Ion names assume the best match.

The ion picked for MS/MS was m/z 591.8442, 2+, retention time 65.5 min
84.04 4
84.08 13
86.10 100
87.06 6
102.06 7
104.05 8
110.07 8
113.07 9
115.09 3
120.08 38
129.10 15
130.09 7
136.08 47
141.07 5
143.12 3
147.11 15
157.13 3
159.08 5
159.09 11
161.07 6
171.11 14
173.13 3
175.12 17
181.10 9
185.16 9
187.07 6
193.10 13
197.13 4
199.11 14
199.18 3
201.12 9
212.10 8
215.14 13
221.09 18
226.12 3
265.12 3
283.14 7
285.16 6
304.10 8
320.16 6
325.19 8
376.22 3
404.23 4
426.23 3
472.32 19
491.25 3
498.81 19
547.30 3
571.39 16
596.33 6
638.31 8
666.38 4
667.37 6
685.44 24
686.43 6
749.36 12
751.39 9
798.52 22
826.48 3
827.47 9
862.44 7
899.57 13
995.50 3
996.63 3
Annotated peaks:
- y1, 175.12
- y4, 472.32
- y5, 571.39
- y6, 685.44
- y7, 798.52
- y8, 899.57
- y9, 996.63
- y9^2+, 498.81
- b2, 187.07
- a2, 159.08
- int NVA, 285.16
- immonium L/I, 86.10
- immonium N, 87.06
Match: ADPTLNVALLR, very high, 99%
Calculated mass: 1181.6768 Da
Mass error: -2.5 ppm
Intensity explained: 37%
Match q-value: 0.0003
Stretches of unproven order: A1-D2, A8-L10

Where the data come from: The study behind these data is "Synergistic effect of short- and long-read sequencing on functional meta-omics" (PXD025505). Sample details: organism: human gut metagenome; material: feces; clinical group: healthy; extract: protein fraction from sequential DNA/RNA/protein extraction, in-gel tryptic digest. Cleaved with trypsin. For these measurements the instrument was Q Exactive HF.